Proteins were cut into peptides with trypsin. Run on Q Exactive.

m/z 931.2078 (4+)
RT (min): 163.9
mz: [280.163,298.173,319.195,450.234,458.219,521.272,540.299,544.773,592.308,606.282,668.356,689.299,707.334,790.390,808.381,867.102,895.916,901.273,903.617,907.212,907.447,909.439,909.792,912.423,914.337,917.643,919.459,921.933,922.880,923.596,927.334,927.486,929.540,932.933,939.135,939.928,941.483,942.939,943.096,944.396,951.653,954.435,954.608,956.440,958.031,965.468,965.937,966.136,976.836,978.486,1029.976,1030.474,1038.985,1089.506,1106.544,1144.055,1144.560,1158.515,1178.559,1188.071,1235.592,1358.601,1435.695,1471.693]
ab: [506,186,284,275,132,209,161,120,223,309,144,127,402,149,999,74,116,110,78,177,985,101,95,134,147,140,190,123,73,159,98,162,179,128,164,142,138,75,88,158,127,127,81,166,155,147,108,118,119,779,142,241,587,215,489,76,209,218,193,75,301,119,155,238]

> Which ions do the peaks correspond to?
319.195: y3 +ATK | 450.234: y4 +M | 521.272: y5 +A | 592.308: y6 +A | 707.334: y7 +D | 808.381: y8 +T | 907.447: y9 +V | 978.486: y10 +A | 1106.544: y11 +Q | 1235.592: y12 +E | 1435.695: y14 +SL | 944.396: b8 | 1158.515: b10 +TI | 1358.601: b12 +EA | 1471.693: b13 +L | 921.933: b16(2+) +KQD | 1038.985: b18(2+) +SF | 1144.055: b20(2+) +PI | 1089.506: y11-NH3 | 544.773: y11-H2O(2+) | 956.440: b17-H2O(2+) | 1029.976: b18-H2O(2+) | 1030.474: b18-NH3(2+) | 1178.559: b21-H2O(2+) | 280.163: int PIS-H2O | 298.173: int PIS | 458.219: int SLEQ | 540.299: int PISLE | 668.356: int PISLEQ

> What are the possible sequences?
  EDQKGEEQTIEALKQDSFPISLEQAVTDAAMATK	99%

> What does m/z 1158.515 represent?
The ion observed at m/z 1158.515 is b10. It represents the first 10 residues (EDQKGEEQTI), charge 1+.

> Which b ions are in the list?
b8, b10, b12, b13, b16, b18 and b20.

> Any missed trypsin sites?
2 found, after K4 and K14.

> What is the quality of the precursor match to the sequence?
By calculation the m/z is 931.2083, which means an error of -0.5 ppm.